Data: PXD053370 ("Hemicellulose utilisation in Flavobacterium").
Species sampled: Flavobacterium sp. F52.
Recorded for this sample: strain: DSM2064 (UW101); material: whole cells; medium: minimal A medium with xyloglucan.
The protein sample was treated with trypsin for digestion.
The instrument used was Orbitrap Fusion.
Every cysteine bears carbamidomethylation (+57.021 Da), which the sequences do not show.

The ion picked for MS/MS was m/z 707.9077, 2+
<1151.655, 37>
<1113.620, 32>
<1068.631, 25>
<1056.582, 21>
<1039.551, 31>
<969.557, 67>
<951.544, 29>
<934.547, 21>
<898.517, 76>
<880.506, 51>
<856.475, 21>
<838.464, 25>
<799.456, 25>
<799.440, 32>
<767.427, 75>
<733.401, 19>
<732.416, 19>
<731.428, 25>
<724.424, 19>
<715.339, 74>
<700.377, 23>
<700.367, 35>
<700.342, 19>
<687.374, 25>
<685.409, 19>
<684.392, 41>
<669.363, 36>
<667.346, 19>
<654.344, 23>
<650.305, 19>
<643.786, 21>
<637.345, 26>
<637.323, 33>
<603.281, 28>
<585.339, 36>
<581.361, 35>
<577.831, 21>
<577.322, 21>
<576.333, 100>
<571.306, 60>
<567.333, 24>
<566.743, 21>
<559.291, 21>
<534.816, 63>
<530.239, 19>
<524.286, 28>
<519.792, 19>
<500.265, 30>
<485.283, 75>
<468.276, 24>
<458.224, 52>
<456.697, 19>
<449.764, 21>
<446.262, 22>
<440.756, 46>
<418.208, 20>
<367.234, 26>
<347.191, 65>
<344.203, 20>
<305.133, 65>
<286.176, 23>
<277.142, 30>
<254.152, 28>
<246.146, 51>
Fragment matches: y2 at 246.146 | y3 at 347.191 | y4 at 446.262 | y7 at 731.428 | b5 at 571.306 | b6 at 684.392 | b8 at 898.517 | b9 at 969.557 | b10 at 1068.631 | y5-NH3 at 500.265 | y10-H2O at 1056.582 | b7-H2O at 767.427 | b8-H2O at 880.506 | b9-H2O at 951.544 | b11-H2O at 1151.655 | int TLA at 286.176 | int LNTE at 458.224
Peptide: LLNTEITLAVTLN, probability 0.99
Chemical formula: C63H111N15O21
Calculated mass: 1413.8079 Da
Mass error: -5.0 ppm
Explained intensity: 34%
Bonds covered: 6 of 12
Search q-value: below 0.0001